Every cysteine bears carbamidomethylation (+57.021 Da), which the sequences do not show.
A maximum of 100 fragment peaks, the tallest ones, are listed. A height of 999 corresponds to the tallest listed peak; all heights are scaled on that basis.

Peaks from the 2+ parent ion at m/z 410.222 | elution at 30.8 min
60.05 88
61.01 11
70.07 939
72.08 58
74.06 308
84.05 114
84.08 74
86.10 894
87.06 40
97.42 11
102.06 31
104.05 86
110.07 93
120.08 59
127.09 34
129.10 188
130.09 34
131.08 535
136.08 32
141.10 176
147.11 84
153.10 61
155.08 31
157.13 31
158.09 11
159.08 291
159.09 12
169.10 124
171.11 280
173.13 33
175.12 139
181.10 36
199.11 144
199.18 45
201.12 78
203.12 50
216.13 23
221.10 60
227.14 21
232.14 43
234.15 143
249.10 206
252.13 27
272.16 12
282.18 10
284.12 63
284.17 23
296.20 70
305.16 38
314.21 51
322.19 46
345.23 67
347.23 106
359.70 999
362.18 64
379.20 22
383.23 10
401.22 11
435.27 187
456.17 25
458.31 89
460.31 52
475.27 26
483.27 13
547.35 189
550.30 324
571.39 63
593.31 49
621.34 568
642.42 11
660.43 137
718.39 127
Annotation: Imm-P (70.07), a1 (74.06), Imm-L/I (86.10), Imm-F (120.08), internal-PA-CO (141.10), y1-NH3 (158.09), internal-PA (169.10), a2 (171.11), y1 (175.12), b2-H2O (181.10), b2 (199.11), b3-H2O (252.13), internal-PAD (284.12), y2-NH3 (305.16), y2 (322.19), y6(2+) (359.70), p-H2O(2+) (401.22), y3 (435.27), y4 (550.30), y5 (621.34), y6 (718.39)
Top hit: TPADLFR
P(correct): 99%
Calculated mass: 818.4287 Da; Backbone bonds with an ion: 6 of 6; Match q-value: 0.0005; From protein: DNA ligase (ligA, Q7MBH2); Protein's organism: Photorhabdus laumondii; Precursor neutral mass: 818.429 Da
Looks chimeric with: SALSIISK [z=2] - y1 (147.11), b2 (159.08), y2 (234.15), b3 (272.16), y3 (347.23), y4 (460.31), y5 (547.35), y6 (660.43)

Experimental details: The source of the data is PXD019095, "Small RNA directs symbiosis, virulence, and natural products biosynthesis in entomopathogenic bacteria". Source organism: Photorhabdus laumondii. Digested with trypsin. Tandem mass spectra were obtained on Q Exactive.